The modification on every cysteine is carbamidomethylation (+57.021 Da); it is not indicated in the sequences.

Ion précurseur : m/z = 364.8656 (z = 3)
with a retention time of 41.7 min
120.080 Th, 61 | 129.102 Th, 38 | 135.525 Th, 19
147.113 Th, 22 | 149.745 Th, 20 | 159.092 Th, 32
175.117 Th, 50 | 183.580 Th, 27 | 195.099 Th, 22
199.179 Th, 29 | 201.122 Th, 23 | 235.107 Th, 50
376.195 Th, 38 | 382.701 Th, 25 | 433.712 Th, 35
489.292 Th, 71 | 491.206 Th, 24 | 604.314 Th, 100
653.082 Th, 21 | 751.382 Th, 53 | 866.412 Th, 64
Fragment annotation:
mz,ion
175.117,y_1
489.292,y_3
604.314,y_4
751.382,y_5
376.195,y_5^2
866.412,y_6
433.712,y_6^2
199.179,a_2
120.080,imm. F
159.092,imm. W
Best candidate: ILDFDWKR [99%]
Chemical formula: C52H77N13O13
Calculated mass: 1091.5764 Da
Bond coverage: 5 of 7
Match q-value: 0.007
Protein's organism: Caenorhabditis elegans
Precursor neutral mass: 1091.575 Da
Order not fixed by the main ion series: W6-K7

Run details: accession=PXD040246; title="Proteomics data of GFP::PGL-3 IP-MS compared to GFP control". The sample originates from Caenorhabditis elegans. Sample conditions: material: embryos; treatment: heat stress (26 °C); extract: GFP-Trap immunoprecipitation. Protease: trypsin. The fragmentation method was HCD, and the measurements were made on Orbitrap Exploris 480.